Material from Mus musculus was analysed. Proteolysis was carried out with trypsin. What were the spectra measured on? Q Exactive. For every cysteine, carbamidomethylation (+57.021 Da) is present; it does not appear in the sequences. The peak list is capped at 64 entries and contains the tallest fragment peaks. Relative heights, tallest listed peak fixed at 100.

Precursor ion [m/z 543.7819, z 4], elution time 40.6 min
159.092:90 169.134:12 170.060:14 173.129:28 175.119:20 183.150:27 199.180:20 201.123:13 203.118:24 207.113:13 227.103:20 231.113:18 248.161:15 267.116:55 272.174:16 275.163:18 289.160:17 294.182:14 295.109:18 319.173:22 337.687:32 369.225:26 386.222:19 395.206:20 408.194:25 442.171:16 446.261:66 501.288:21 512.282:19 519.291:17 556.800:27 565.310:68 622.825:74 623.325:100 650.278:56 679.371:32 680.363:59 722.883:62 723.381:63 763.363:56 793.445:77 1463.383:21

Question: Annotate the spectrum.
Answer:
175.119: y(1)
272.174: y(2)
369.225: y(3)
501.288: y(8)²⁺
565.310: y(9)²⁺
622.825: y(10)²⁺
679.371: y(11)²⁺
722.883: y(12)²⁺
395.206: b(3)
408.194: b(6)²⁺
556.800: y(9)-NH3²⁺
294.182: int. VPP
159.092: immonium W
623.325: y(10)²⁺+i
723.381: y(12)²⁺+i

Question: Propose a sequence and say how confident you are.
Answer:
#1 KEHFWSIDQTEFRVPPR (very strong)

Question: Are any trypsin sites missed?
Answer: Yes: after K1 and R13 (2 in all).

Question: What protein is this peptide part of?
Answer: Myoferlin (Myof, Q69ZN7), residues 1853 to 1869.

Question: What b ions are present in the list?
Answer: b3 and b6.